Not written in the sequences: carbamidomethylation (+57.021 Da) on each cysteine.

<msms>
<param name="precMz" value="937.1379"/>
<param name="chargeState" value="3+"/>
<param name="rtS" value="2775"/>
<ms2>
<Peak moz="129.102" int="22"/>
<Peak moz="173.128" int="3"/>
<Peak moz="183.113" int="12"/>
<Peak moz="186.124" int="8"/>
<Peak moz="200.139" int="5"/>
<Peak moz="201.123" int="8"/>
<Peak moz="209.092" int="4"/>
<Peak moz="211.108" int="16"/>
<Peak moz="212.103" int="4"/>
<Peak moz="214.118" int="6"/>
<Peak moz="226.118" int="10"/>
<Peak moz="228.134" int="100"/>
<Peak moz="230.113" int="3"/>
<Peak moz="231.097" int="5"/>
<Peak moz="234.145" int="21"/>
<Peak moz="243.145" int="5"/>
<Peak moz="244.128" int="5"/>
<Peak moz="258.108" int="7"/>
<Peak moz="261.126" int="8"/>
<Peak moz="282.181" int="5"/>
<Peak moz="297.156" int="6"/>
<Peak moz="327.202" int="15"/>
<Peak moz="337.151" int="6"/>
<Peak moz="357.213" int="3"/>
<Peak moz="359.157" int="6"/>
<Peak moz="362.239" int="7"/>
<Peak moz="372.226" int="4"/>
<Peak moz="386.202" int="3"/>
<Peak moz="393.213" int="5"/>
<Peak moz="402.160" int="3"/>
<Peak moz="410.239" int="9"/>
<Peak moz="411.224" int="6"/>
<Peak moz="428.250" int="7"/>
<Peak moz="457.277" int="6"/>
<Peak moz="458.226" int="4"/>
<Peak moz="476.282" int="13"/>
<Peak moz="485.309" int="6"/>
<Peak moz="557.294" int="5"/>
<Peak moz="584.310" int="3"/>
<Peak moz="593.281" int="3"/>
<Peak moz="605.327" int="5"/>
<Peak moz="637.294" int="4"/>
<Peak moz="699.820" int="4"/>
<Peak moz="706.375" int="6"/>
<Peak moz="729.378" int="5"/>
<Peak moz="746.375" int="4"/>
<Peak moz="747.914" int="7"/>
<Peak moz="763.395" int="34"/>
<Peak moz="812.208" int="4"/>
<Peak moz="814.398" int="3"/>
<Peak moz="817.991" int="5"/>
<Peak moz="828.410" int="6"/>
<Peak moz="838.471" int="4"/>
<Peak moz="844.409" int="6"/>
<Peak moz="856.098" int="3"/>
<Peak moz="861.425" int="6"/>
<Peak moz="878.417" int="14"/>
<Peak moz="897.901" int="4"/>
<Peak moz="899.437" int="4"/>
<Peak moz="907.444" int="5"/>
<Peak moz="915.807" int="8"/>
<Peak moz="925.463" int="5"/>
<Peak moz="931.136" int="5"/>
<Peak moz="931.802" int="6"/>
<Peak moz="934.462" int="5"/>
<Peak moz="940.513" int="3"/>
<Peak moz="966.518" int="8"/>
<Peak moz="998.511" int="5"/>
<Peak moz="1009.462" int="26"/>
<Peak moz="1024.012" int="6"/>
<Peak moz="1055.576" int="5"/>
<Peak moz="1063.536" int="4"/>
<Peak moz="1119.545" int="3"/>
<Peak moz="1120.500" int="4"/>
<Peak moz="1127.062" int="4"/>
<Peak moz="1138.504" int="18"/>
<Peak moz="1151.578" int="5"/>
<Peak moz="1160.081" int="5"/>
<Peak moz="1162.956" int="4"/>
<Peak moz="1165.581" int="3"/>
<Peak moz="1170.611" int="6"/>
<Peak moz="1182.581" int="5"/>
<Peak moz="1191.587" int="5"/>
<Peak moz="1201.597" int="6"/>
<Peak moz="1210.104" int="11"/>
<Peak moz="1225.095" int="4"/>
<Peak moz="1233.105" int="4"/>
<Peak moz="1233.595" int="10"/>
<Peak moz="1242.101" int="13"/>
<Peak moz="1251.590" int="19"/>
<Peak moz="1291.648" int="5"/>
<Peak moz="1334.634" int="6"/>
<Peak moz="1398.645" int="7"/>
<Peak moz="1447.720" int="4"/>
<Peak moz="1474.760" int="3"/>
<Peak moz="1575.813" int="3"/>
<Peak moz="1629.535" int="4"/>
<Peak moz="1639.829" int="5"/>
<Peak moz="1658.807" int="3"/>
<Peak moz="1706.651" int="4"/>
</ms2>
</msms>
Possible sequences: {"LNVTEQEKIDKLM[+15.9949]IEMDGTENKSK": "confident, 99%"}
Chemical formula: C117H201N31O44S2
Monoisotopic mass: 2808.3885 Da
Precursor neutral mass: 2808.392 Da
Marked peaks: 228.134 b(2) | 763.395 y(7) | 1009.462 y(9) | 129.102 y(1)-H2O | 234.145 y(2) | 1251.590 y(11) | 1138.504 y(10) | 211.108 b(2)-NH3 | 327.202 b(3) | 878.417 y(8) | 476.282 y(4) | 1242.101 y(21)++ | 183.113 int VT-H2O | 1210.104 y(21)-CH4SO++ | 1233.595 y(11)-H2O | 410.239 b(4)-H2O | 915.807 prec-CH4SO+++ | 966.518 y(17)-CH4SO++ | 186.124 int NV-CO | 261.126 int LM[+15.9949] | 201.123 int VT | 1398.645 y(12) | 258.108 int EQ | 362.239 y(3) | 428.250 b(4) | 214.118 int NV | 1170.611 b(10) | 828.410 y(21)+++ | 359.157 int TEQ | 1334.634 y(12)-CH4SO | 861.425 y(22)+++ | 1024.012 b(17)++ | 411.224 b(4)-NH3 | 706.375 y(6) | 485.309 int KIDK | 1191.587 y(20)++ | 1055.576 b(9) | 244.128 int DK | 1182.581 y(20)-H2O++ | 243.145 int NK | 200.139 a(2) | 1291.648 y(22)++ | 998.511 y(17)++ | 231.097 int TE | 934.462 y(16)++ | 925.463 b(8)-NH3 | 557.294 b(5) | 1639.829 y(14) | 931.136 prec-H2O+++ | 605.327 y(5) | 1447.720 y(13)-CH4SO | 1127.062 y(19)++ | 1120.500 y(10)-H2O | 458.226 int VTEQ | 699.820 y(12)++ | 746.375 y(7)-NH3 | 1233.105 y(21)-H2O++ | 386.202 int QEK | 357.213 int KID | 814.398 b(7) | 1575.813 y(14)-CH4SO | 173.128 int VT-CO | 402.160 int GTEN | 230.113 int EQ-CO

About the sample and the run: Sample species: Homo sapiens. Conditions of this sample: clinical group: histologically normal; time: fetal; material: ovary; extract: basic reversed-phase peptide fractionation; method: basic reversed-phase fractionation, LTQ Orbitrap Elite; fraction: 07. Proteolysis: trypsin. Precursor fragmentation: HCD.